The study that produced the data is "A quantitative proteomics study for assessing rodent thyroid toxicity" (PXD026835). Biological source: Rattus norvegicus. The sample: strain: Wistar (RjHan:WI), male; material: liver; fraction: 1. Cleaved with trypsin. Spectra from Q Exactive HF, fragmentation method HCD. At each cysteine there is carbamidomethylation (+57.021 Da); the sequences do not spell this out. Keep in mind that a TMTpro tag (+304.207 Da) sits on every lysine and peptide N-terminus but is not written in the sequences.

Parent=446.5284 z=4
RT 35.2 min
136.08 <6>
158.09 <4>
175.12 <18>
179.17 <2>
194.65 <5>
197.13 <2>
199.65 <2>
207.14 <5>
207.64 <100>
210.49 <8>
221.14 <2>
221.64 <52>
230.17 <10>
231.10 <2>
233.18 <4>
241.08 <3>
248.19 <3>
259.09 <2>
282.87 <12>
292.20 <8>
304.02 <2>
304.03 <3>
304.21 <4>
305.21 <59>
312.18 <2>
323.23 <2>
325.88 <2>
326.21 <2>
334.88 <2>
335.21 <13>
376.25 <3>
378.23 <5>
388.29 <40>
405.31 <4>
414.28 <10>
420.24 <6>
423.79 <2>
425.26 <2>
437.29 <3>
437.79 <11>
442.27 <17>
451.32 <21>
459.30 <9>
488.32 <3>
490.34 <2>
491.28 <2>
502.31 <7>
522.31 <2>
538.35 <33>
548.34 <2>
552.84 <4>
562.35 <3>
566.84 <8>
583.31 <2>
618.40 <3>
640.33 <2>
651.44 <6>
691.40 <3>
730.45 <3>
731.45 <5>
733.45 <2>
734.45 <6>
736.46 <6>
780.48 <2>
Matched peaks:
221.64  b1^2
292.20  b2^3
305.21  cleaved tag
335.21  b3^3
378.23  b4^3
414.28  a1
437.79  b2^2
442.27  b1
451.32  y1
502.31  b3^2
538.35  y2
566.84  b4^2
651.44  y3
691.40  internal KEE
780.48  y4
Rank 1: HKEELSK, probability 99%
Matched intensity: 44%; Bond coverage: 6 of 6; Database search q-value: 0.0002; Source protein: NADPH-dependent 3-keto-steroid reductase Hsd3b5 (Hsd3b5, P27364); Protein positions: 43-49; Protein's organism: Rattus norvegicus; Residues the ladder does not order: none